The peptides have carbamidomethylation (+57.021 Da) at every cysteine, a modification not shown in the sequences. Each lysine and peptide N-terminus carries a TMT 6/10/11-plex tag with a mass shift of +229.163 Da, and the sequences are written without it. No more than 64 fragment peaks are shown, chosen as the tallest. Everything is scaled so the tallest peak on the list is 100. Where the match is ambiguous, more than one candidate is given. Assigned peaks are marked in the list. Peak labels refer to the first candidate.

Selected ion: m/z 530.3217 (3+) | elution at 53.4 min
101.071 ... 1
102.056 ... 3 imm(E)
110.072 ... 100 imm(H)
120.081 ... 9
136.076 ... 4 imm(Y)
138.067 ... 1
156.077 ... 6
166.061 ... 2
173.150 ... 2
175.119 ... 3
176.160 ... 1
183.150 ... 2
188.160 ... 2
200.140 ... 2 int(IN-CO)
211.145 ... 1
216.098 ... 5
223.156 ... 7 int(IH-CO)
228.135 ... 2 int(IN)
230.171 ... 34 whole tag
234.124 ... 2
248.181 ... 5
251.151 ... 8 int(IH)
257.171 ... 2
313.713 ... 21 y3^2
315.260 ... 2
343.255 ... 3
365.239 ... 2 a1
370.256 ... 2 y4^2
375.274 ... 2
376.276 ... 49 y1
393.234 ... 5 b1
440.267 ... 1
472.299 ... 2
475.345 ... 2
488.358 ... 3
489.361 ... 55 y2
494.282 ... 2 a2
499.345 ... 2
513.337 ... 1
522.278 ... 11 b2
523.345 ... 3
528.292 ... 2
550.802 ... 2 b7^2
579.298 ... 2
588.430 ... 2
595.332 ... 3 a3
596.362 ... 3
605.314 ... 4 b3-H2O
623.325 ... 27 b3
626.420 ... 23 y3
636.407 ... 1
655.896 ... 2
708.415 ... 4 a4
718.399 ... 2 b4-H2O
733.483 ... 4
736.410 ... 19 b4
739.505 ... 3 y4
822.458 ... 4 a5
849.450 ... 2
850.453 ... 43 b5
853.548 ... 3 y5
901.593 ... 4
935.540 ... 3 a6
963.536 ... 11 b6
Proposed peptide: YETINIHLK
Assignment confidence: confident
PTMs: only the fixed ones; Precursor error: +2.7 ppm; Protein's organism: Oreochromis niloticus; Neutral mass: 1587.943 Da; Stretches of unproven order: none

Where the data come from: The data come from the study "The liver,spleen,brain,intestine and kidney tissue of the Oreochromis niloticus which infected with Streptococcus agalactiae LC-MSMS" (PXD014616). The biological material was derived from Oreochromis niloticus niloticus. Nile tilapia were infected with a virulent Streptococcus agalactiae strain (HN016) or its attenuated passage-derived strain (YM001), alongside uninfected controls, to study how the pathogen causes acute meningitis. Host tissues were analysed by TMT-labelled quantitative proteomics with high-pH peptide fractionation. Experimental condition: fraction: 5. Peptides were produced with trypsin as the protease. Fragment spectra were generated by HCD and measured on Q Exactive.